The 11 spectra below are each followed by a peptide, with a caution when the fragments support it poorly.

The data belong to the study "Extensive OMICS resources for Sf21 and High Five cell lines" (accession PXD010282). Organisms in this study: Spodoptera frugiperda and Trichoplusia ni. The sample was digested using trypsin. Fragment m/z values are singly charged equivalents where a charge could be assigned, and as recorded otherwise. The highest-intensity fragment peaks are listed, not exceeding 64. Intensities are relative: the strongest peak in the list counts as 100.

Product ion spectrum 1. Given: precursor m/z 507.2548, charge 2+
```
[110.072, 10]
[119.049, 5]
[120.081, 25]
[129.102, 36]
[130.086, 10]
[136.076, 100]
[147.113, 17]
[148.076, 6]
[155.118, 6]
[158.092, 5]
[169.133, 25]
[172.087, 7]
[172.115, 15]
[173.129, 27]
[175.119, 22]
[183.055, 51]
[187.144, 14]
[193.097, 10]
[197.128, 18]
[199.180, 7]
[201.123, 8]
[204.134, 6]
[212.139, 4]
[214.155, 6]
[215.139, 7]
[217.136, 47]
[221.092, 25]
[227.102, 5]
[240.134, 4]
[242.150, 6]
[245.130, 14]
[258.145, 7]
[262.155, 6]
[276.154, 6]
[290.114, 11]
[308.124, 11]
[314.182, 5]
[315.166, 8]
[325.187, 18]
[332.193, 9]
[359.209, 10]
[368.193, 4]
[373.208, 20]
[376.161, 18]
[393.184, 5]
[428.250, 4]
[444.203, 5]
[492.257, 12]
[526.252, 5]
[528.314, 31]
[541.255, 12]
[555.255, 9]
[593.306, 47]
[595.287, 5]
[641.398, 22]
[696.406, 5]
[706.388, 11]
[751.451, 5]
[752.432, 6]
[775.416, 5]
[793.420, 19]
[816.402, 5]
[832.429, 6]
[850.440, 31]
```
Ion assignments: no ion series assigned
Ranking: none found

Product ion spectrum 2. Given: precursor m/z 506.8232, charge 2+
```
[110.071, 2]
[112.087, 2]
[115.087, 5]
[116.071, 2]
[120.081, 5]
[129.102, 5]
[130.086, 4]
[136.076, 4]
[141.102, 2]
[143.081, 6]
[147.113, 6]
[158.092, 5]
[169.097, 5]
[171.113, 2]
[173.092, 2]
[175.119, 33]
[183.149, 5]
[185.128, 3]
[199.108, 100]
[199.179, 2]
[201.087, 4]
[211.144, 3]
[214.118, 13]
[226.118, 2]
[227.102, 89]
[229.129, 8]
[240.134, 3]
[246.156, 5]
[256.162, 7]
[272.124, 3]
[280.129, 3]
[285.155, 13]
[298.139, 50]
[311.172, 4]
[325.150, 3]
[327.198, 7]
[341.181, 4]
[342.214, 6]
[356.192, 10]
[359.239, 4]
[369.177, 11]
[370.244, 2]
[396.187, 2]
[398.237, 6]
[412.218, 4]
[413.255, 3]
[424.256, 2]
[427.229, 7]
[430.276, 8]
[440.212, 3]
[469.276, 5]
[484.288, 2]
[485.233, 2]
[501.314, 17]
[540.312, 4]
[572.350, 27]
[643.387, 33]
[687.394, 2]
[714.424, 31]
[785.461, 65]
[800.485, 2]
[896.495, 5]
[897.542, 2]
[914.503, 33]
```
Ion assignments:
- 112.087: immonium R-NH3
- 158.092: y1-NH3
- 175.119: y1
- 185.128: b2
- 229.129: y2-NH3
- 246.156: y2
- 342.214: y3-NH3
- 359.239: y3
- 572.350: y5
Ranking:
1) AIVRVNIAR at M+1 (30%)

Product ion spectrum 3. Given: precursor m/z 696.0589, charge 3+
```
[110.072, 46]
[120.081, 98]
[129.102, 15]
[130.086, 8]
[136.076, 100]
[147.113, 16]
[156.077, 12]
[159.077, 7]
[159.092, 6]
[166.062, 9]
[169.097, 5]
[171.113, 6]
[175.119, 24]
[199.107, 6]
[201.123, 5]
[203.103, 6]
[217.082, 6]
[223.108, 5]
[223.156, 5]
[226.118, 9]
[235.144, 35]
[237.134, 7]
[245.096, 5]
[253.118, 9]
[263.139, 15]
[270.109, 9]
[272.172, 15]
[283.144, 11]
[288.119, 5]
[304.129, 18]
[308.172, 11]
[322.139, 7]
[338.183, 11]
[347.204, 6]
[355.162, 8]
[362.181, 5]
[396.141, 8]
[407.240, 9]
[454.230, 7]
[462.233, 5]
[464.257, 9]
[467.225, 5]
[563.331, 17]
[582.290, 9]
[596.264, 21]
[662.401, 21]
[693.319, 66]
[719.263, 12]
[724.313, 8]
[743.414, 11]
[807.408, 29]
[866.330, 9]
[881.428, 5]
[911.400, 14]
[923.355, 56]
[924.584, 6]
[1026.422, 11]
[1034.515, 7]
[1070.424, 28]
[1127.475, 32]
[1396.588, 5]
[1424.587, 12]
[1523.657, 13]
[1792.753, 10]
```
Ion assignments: no ion series assigned
Ranking: no confident match

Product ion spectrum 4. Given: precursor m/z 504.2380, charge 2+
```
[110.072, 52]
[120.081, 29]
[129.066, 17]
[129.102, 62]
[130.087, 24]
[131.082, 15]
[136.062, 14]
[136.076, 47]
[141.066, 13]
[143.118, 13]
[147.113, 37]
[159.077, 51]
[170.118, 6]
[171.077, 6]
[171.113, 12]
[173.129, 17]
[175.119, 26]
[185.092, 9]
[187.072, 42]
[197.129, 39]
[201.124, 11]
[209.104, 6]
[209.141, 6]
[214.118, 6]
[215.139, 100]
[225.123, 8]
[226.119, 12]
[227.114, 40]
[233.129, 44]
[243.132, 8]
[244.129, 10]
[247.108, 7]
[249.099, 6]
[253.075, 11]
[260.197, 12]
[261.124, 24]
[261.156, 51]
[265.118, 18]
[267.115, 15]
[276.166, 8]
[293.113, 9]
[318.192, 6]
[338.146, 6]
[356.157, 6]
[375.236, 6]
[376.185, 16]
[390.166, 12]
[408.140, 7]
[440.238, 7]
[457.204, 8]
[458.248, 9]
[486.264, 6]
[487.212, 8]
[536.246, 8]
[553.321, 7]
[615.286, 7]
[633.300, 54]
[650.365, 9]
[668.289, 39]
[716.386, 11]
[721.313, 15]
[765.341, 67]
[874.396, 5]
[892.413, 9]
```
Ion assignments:
- 129.102: y1-H2O
- 130.087: y1-NH3
- 136.076: immonium Y
- 147.113: y1
- 215.139: a2
- 225.123: b2-H2O
- 243.132: b2
- 244.129: y2-NH3
- 261.156: y2
- 376.185: y3
- 390.166: internal-PYE
- 408.140: internal-YED
- 487.212: y4-H2O
- 668.289: y5
- 765.341: y6
Ranking:
1) ELPYEDNK (85%)
Protein match: SFRICE_009978 (SFRICE_009978, A0A2H1VWV9) | Location: 621-628

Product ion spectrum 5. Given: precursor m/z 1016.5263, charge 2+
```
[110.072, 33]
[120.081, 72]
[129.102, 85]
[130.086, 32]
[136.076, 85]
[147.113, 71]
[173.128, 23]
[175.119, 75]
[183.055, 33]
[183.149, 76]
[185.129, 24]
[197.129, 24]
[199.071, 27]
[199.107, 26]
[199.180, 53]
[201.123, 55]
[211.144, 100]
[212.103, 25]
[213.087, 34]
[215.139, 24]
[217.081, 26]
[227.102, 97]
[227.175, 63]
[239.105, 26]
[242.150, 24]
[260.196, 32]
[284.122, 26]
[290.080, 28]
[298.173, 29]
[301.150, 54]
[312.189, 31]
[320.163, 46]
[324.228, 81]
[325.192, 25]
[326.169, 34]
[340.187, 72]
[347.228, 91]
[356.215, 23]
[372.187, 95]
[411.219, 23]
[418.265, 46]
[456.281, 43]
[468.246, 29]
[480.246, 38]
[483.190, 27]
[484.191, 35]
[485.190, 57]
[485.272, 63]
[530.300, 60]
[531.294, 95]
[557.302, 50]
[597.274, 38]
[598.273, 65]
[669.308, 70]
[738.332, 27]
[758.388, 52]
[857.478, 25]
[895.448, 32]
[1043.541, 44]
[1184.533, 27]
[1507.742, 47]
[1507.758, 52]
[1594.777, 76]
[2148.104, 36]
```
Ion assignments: no ion series assigned
Ranking: unidentified

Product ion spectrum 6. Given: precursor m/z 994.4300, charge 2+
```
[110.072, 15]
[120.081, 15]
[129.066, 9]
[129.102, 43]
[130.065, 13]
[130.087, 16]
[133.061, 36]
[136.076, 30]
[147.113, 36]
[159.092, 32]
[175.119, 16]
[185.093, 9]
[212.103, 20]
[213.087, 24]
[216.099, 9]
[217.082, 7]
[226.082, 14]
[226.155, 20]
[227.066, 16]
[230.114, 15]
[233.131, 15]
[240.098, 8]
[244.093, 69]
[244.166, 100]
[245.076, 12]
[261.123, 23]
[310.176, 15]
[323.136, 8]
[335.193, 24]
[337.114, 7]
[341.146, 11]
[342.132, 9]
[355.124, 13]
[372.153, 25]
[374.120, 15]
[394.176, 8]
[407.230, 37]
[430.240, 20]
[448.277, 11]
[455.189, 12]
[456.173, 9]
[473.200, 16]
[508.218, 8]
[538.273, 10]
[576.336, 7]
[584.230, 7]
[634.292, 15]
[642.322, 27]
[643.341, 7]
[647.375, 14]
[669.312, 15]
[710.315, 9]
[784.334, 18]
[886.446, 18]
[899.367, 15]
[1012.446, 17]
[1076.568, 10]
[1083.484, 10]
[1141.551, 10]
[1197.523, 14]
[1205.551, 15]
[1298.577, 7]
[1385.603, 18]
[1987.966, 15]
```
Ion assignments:
- 129.102: y1-H2O
- 130.087: y1-NH3
- 136.076: immonium Y
- 147.113: y1
- 212.103: internal-QT-H2O
- 216.099: a2
- 217.082: internal-ES
- 226.082: b2-H2O
- 226.155: y2-H2O
- 227.066: b2-NH3
- 230.114: internal-QT
- 233.131: internal-YP-CO
- 244.093: b2
- 244.166: y2
- 261.123: internal-YP
- 355.124: b3-NH3
- 372.153: b3
- 407.230: y3
- 455.189: b4-H2O
- 456.173: b4-NH3
- 473.200: b4
- 538.273: y4
- 584.230: b5-H2O
- 669.312: y5
- 784.334: y6
- 899.367: y7
- 1012.446: y8
- 1083.484: y9
- 1197.523: y10
- 1298.577: y11
- 1385.603: y12
Ranking:
1) DQQTESTNALDDMMYPK at M+1 (90%)

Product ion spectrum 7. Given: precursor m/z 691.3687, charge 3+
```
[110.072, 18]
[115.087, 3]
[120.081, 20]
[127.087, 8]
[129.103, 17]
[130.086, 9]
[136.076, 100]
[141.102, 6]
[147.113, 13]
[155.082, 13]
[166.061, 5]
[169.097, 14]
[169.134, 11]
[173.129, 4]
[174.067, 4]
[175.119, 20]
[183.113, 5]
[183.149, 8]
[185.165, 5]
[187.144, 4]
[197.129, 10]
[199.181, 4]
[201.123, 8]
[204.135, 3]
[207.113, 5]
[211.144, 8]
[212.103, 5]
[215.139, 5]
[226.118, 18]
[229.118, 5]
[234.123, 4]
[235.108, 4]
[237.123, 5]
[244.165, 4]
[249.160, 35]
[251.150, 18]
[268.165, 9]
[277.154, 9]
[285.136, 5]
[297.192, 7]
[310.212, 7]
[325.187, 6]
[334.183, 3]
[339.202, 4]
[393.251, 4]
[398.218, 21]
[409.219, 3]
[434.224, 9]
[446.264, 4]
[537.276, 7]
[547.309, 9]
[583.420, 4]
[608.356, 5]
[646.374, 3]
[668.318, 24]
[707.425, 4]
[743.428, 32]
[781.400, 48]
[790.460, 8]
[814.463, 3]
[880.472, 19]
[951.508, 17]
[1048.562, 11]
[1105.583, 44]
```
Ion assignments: no ion series assigned
Ranking: none found

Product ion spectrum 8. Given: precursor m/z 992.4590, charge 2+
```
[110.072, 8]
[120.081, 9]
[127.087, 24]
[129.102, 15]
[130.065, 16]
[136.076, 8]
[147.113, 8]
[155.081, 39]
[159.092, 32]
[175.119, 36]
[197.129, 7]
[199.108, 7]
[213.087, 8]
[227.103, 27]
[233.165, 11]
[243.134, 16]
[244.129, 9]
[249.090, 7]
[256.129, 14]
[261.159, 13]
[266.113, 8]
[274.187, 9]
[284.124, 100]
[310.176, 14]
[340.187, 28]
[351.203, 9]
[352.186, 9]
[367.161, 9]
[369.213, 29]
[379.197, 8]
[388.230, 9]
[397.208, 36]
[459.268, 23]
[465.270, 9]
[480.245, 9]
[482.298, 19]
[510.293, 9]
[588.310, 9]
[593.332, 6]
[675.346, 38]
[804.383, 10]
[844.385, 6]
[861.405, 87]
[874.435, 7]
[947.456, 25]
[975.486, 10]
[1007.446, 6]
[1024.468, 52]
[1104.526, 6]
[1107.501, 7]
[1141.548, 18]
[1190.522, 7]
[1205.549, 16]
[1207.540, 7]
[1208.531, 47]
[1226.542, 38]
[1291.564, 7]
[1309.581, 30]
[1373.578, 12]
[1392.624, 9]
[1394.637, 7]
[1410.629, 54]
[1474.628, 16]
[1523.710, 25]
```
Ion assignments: no ion series assigned
Ranking: no reliable match

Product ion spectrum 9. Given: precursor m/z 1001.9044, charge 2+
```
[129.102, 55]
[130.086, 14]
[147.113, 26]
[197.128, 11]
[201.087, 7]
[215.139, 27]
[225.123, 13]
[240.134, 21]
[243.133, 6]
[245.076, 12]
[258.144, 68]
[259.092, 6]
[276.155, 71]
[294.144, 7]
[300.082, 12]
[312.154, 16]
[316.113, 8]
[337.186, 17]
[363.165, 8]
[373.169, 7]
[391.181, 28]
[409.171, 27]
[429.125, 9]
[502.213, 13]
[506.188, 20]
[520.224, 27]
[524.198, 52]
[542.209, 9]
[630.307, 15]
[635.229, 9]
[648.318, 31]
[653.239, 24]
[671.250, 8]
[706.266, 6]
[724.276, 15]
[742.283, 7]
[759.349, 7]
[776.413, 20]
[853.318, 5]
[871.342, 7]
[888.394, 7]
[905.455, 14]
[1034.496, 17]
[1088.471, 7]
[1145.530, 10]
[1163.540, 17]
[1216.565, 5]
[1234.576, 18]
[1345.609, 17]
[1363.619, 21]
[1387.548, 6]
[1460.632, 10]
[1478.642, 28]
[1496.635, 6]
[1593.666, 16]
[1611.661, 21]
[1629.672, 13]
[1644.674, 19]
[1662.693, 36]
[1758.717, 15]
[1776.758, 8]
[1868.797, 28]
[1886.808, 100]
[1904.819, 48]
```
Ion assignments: no ion series assigned
Ranking: unidentified

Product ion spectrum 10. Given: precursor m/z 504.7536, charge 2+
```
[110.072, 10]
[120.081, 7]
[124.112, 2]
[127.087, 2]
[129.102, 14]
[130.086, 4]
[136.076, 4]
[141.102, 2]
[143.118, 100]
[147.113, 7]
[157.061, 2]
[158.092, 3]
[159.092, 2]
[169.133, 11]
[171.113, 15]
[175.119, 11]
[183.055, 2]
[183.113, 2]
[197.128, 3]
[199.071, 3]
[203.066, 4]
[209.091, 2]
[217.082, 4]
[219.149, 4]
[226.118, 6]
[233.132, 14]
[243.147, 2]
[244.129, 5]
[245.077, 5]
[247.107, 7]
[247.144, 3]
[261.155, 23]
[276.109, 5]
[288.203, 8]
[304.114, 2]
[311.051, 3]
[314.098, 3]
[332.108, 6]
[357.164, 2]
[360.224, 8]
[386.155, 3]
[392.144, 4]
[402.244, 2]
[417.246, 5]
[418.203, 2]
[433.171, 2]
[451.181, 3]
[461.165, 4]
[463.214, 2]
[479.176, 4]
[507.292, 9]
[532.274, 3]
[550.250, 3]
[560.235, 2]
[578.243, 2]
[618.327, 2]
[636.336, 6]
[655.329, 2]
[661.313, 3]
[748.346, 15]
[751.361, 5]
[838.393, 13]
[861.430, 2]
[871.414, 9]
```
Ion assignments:
- 120.081: immonium F
- 129.102: y1-H2O
- 130.086: y1-NH3
- 147.113: y1
- 243.147: y2-H2O
- 244.129: y2-NH3
- 261.155: y2
- 507.292: y4
- 618.327: y5-H2O
- 636.336: y5
- 748.346: b6
- 751.361: y6
Ranking:
1) KEDEVFNK (85%)

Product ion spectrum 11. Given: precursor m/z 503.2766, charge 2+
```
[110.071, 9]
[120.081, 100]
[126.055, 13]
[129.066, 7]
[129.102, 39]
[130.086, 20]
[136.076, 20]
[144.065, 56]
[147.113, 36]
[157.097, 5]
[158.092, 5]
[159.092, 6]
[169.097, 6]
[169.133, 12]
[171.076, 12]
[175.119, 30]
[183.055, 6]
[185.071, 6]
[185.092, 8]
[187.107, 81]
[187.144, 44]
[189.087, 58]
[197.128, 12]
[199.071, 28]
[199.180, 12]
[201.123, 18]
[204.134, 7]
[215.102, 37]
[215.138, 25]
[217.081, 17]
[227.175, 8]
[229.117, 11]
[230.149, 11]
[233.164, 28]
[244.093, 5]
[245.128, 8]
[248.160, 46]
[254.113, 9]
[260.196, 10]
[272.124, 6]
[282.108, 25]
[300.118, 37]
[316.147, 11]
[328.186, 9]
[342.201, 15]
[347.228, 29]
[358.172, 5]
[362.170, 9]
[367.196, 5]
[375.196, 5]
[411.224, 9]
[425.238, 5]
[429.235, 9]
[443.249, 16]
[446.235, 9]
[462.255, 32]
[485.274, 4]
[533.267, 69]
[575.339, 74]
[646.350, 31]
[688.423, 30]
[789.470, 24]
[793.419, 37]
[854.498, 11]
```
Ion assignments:
- 129.102: y1-H2O
- 130.086: y1-NH3
- 147.113: y1
- 189.087: a2
- 199.071: b2-H2O
- 217.081: b2
- 230.149: y2-H2O
- 248.160: y2
- 300.118: b3-H2O
- 316.147: internal-DVT
- 328.186: internal-IDV
- 342.201: internal-IID
- 347.228: y3
- 429.235: internal-IDVT
- 443.249: internal-TIID
- 462.255: y4
- 575.339: y5
- 688.423: y6
- 789.470: y7
Ranking:
1) DTTIIDVTK (99%)
Protein match: Muscle-specific protein 300 kDa isoform X1 (LOC118265080, A0A9R0F4L3) | Location: 12634-12642